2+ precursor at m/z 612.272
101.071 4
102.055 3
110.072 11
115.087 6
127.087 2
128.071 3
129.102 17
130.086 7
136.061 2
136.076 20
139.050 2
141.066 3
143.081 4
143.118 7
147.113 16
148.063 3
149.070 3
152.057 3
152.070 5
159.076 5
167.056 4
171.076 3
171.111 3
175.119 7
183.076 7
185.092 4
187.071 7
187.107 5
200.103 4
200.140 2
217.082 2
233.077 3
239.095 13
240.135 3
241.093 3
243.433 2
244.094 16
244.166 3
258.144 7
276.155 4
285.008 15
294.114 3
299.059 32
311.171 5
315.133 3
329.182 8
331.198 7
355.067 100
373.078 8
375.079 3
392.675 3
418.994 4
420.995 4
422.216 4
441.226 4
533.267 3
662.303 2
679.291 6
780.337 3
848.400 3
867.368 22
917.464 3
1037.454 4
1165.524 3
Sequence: ADGLSTDSTNDK [99%]
Theoretical neutral mass: 1222.5313 Da
Intensity explained: 20%
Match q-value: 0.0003
Protein match: La-related protein 1B isoform X1 (larp1b, A0AB32TBB5)
Fragment annotation: 867.368 y8 | 129.102 y1-H2O | 244.094 b3 | 147.113 y1 | 187.071 b2 | 130.086 y1-NH3 | 679.291 y6 | 159.076 a2 | 780.337 y7

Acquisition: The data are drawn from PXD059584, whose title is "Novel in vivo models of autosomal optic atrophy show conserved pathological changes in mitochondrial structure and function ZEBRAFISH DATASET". The sample under study is from Danio rerio. The sample: material: larval heads. Digestion enzyme: trypsin. The measurements were made on Q Exactive. Fragments with a clear isotope pattern were recalculated as singly charged ions.